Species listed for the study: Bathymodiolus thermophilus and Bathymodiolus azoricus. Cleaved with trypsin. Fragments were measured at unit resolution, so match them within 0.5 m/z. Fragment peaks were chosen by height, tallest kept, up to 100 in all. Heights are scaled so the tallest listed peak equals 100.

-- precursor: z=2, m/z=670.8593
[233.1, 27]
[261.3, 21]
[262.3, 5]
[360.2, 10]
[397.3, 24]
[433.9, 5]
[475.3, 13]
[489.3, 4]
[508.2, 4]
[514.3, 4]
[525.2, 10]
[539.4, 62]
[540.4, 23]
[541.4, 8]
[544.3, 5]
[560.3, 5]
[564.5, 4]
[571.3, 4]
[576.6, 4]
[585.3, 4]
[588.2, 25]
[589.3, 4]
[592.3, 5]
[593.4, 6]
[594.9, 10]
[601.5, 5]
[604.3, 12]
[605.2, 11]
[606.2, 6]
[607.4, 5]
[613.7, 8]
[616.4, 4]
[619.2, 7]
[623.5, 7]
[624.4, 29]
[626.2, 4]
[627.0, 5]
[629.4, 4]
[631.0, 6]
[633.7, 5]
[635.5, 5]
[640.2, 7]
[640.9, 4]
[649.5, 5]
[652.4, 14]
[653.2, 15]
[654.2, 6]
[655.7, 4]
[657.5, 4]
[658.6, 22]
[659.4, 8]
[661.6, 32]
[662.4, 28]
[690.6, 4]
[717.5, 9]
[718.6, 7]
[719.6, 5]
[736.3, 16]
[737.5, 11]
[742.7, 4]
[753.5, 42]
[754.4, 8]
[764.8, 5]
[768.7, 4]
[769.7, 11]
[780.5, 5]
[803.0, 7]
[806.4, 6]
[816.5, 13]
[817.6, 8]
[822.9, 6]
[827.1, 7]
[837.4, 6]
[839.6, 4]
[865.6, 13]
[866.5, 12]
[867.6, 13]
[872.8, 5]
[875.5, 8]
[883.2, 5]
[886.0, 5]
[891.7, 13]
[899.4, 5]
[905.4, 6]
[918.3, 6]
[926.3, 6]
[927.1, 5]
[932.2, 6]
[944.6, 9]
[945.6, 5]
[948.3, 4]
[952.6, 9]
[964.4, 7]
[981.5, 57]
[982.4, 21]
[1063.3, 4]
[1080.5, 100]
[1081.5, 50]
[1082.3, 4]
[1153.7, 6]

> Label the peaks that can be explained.
y9 at 1080.5 | y8 at 981.5 | y9 M+1 at 1081.5 | y6 at 753.5 | precursor-H2O²⁺ at 661.6 | y5 at 624.4 | a2 at 233.1 | y3 at 397.3 | b2 at 261.3 | y8 M+1 at 982.4 | b7 at 816.5 | b4 at 475.3 | y7 at 866.5 | y4 at 525.2 | b3 at 360.2 | b8 at 944.6 | b6 at 717.5 | b7 M+1 at 817.6 | y6 M+1 at 754.4 | b8 M+1 at 945.6 | y4-NH3 at 508.2

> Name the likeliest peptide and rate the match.
  FIVDLEVQSYK	99%

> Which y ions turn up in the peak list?
y3, y4, y5, y6, y7, y8 and y9.

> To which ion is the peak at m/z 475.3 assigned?
m/z 475.3 is b4: the first 4 residues (FIVD), charge 1+.